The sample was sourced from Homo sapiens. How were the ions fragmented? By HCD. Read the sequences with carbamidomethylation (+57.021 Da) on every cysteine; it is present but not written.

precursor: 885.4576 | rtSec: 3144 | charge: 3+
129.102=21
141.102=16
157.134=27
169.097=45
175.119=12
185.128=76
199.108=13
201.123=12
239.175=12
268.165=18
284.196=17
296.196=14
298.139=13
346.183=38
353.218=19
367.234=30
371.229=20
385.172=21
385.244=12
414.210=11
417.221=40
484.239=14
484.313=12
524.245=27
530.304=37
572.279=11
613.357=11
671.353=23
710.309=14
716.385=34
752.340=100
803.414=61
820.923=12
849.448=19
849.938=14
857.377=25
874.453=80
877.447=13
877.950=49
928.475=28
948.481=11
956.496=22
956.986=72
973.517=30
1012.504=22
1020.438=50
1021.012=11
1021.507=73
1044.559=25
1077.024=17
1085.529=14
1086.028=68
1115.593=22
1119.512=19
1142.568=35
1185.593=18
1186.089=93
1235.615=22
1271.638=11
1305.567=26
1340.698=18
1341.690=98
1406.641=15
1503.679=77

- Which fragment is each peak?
  y1 175.119, y4 346.183, y5 417.221, y6 530.304, y7 716.385, y8 803.414, y9 874.453, y10 973.517, y11 1044.559, y12 1115.593, y14 1341.690, y14(2+) 671.353, y18(2+) 820.923, y19(2+) 849.448, y20(2+) 877.950, y21(2+) 928.475, y22(2+) 956.986, y23(2+) 1021.507, y24(2+) 1086.028, y25(2+) 1142.568, y26(2+) 1186.089, y27(2+) 1235.615, b2 185.128, b3 284.196, b4 371.229, b5 484.313, b6 613.357, y10-NH3 956.496, y22-NH3(2+) 948.481, y23-H2O(2+) 1012.504, y24-H2O(2+) 1077.024, b4-H2O 353.218, a2 157.134, internal SL 201.123, internal PQ[Deamidated]A 298.139

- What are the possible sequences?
  LAVSLEEGTGGGGGKPQ[Deamidated]AAVASWLAGGGR
How sure: 99%